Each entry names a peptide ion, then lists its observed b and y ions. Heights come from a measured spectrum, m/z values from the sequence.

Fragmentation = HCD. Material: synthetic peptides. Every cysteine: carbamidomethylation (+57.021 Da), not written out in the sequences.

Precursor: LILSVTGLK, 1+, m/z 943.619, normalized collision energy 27
147.1128 40 y1
227.1754 140 b2
317.2183 330 y3
340.2595 100 b3
418.2660 999 y4
427.2915 170 b4
517.3344 240 y5
526.3599 100 b5
604.3665 539 y6
627.4076 150 b6
684.4291 330 b7
717.4505 559 y7
797.5131 130 b8
830.5346 80 y8

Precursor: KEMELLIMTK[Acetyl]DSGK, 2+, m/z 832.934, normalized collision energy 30
147.1128 130 y1
204.1343 110 y2
258.1448 170 b2
291.1663 400 y3
389.1853 160 b3
406.1932 230 y4
518.2279 230 b4
576.2988 240 y5
631.3120 350 b5
677.3464 440 y6
744.3961 430 b6
808.3869 999 y7
857.4801 400 b7
921.4710 909 y8
988.5206 150 b8
1034.5551 839 y9
1089.5682 60 b9
1147.6392 470 y10
1259.6738 20 b10
1276.6818 230 y11
1374.7007 90 b11
1407.7222 470 y12
1518.7543 50 b13
1536.7648 270 y13

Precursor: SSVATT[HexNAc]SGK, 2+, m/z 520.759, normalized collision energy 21
175.0713 250 b2
274.1397 230 b3
595.2933 150 y4
696.3410 240 y5
767.3781 999 y6
866.4465 230 y7

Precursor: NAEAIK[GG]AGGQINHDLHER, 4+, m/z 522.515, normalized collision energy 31
175.1190 50 y1
186.0873 210 b2
277.6559 40 y4++
304.1616 30 y2
315.1299 110 b3
371.1981 30 b6++
386.1670 120 b4
403.6988 50 y6++
425.8778 30 y11+++
441.2205 60 y3
449.5569 30 y12+++
460.7203 70 y7++
499.2511 40 b5
511.9183 20 b14+++
517.2623 90 y8++
530.2695 250 y13+++
554.3045 110 y4
567.9642 210 y14+++
581.2916 40 y9++
591.6432 90 y15+++
595.2993 30 b16+++
609.8024 170 y10++
634.6574 30 y16+++
638.3130 739 y11++
658.3364 20 y17+++
669.3315 90 y5
673.8316 999 y12++
767.3738 20 b14++
794.9006 320 y13++
806.3904 90 y6
851.4426 50 y14++
886.9612 40 y15++
920.4333 120 y7
1033.5173 20 y8